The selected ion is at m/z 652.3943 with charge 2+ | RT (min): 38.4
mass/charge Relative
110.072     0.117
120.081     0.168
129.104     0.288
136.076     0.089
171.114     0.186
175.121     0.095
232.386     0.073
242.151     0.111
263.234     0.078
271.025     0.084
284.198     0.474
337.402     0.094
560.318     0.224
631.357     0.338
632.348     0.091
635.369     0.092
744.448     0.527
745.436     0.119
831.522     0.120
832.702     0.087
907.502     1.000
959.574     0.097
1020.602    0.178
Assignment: LGLIYLATNLGR [99%]
Calculated mass: 1302.7660 Da
Backbone bonds with an ion: 8 of 11
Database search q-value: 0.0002
Marked peaks:
mz,ion
175.121,y1
560.318,y5
631.357,y6
744.448,y7
907.502,y8
1020.602,y9
171.114,b2
284.198,b3
959.574,b9
136.076,imm(Y)

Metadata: Sample details: material: cells; genotype: wild type; treatment: electron donor: ethanol; dose: 20 mM; medium: sulfate basal medium with cobalt and vitamin B12; time: mid-exponential phase. Proteolysis: trypsin. Fragmentation was carried out by HCD, with Orbitrap Exploris 480 as the instrument.